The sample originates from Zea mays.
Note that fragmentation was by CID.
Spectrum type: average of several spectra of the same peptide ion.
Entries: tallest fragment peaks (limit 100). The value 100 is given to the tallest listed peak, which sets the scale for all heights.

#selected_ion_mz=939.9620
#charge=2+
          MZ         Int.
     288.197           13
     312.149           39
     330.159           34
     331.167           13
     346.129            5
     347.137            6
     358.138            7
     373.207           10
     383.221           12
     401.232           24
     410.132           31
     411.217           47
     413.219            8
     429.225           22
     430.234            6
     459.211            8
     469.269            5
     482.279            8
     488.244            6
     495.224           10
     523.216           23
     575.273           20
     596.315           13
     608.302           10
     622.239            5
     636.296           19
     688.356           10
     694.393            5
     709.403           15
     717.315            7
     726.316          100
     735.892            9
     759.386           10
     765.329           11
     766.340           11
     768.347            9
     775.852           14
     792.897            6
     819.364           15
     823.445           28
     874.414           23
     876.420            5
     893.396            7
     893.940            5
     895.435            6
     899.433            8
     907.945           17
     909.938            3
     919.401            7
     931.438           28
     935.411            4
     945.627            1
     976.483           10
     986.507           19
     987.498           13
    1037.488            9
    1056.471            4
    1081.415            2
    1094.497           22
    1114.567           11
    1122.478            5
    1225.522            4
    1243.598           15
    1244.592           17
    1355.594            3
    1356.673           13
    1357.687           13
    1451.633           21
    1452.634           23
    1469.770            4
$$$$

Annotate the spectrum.
288.197,y2
482.279,y4
596.315,y5
709.403,y6
823.445,y7
986.507,y8
1114.567,y9
1243.598,y10
1356.673,y11
1469.770,y12
792.897,y13++
410.132,b3
523.216,b4
636.296,b5
765.329,b6
893.396,b7
1056.471,b8
459.211,b4-CH4SO
495.224,a4
608.302,a5
907.945,p-CH4SO++
931.438,p-NH3++
987.498,y8 isotope
1244.592,y10 isotope
1357.687,y11 isotope

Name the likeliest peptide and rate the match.
M(ox)FDLIEQYNLNGHIR (confidence 99%)